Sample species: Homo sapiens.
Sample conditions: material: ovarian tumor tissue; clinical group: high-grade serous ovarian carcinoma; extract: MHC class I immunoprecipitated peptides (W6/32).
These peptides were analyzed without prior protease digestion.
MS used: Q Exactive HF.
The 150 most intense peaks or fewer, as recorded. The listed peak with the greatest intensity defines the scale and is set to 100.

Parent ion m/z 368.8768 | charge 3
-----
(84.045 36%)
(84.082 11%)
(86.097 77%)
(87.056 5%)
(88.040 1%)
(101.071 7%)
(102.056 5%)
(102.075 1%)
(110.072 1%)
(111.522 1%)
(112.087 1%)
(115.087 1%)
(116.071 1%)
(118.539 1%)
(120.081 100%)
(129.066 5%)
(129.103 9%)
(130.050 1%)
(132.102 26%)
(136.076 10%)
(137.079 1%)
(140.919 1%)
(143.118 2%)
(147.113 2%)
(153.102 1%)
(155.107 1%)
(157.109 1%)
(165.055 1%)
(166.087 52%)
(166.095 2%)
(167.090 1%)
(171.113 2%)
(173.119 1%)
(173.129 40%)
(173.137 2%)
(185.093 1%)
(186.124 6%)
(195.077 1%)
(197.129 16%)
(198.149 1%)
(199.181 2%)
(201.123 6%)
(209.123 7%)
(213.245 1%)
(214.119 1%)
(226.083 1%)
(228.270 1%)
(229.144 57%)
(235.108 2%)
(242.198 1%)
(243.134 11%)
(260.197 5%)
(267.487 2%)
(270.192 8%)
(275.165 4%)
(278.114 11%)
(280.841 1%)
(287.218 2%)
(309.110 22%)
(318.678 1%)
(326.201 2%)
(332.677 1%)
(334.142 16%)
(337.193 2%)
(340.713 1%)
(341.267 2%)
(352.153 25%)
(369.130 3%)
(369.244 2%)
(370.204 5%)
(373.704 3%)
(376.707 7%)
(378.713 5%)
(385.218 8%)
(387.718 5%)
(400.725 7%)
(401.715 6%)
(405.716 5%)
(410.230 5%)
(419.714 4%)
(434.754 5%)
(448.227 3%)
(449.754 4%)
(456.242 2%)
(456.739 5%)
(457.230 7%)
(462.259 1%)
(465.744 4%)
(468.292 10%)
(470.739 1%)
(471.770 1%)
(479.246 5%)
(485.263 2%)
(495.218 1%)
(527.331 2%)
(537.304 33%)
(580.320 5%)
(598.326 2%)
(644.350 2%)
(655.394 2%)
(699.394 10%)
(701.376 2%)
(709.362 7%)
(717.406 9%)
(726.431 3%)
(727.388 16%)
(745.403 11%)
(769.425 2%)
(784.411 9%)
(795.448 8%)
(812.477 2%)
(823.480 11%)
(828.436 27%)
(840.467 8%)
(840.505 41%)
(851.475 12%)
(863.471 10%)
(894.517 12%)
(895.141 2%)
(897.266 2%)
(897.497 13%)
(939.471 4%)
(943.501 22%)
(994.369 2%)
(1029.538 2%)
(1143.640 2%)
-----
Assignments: 166.087 [y1 +F], 270.192 [b2 +RL], 527.331 [b4 +KE], 655.394 [b5 +Q], 769.425 [b6 +N], 385.218 [b6(2+)], 434.754 [b7(2+) +V], 376.707 [b6-17(2+)], 851.475 [b7-17], 242.198 [a2], 84.045 [Imm-E-18], 84.082 [Imm-K-17], 86.097 [Imm-L/I], 87.056 [Imm-N], 101.071 [Imm-Q], 102.056 [Imm-E], 112.087 [Imm-R-17], 120.081 [Imm-F], 102.075 [Imm-Q+i], 167.090 [y1+i]
Assignment: RLKEQNVAF
Assignment confidence: almost certain
Theoretical neutral mass: 1103.6087 Da
Precursor mass error: -0.2 ppm
Intensity explained: 33%
Backbone bonds with an ion: 6 of 8
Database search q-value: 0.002
From protein: Dihydropyrimidine dehydrogenase [NADP(+)] (DPYD, Q12882)
Protein positions: 896-904
Species: Homo sapiens